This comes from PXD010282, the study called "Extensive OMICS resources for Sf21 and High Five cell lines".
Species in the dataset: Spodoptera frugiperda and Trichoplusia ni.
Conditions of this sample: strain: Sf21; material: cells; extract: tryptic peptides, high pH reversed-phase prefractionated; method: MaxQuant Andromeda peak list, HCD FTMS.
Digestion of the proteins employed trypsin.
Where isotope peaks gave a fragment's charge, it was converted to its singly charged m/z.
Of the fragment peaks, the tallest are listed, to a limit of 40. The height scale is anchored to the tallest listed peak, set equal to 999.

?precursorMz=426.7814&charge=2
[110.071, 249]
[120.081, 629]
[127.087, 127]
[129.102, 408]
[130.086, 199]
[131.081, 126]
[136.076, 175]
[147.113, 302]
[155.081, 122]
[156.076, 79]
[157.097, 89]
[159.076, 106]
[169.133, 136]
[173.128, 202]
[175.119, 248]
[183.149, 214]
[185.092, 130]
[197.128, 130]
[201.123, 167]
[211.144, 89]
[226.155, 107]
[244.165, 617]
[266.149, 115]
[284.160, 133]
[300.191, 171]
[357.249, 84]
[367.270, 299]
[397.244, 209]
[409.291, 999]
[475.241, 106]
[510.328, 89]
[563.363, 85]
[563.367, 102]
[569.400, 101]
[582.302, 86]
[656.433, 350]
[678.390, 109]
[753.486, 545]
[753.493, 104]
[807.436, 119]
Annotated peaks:
ion	m/z
y1	147.113
y2	244.165
y3	357.249
y5	569.400
y6	656.433
y7	753.486
b2	197.128
b3	284.160
y1-H2O	129.102
y1-NH3	130.086
y2-H2O	226.155
b3-H2O	266.149
a2	169.133
int. SVL	300.191
int. PSVL	397.244
int. PSVLL	510.328
Matches:
1. VPSVLLPK | secure, 99%
Intensity explained: 44%; Cleavages seen: 6 of 7; Precursor neutral mass: 851.548 Da